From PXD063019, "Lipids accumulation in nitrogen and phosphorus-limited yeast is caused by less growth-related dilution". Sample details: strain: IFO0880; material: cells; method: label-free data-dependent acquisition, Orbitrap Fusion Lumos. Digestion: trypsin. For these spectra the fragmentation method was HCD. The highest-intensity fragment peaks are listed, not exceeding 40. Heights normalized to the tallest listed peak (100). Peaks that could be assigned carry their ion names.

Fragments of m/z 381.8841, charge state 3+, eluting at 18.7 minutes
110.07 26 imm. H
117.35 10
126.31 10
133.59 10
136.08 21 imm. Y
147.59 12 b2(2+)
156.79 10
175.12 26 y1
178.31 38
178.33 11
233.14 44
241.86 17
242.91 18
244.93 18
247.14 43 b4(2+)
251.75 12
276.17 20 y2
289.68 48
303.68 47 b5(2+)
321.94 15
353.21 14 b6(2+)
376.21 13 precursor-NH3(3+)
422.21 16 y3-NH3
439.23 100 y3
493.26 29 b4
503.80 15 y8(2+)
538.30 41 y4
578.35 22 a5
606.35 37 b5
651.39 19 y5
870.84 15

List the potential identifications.
HRAQLVYTR, probability 99%

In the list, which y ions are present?
y1, y2, y3, y4, y5 and y8.

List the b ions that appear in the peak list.
b2, b4, b5 and b6.

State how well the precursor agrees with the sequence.
Theory gives m/z 381.8842; the error is then -0.4 ppm.

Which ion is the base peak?
m/z: 439.23 | Ion: y3 | Description: the last 3 residues (YTR), charge 1+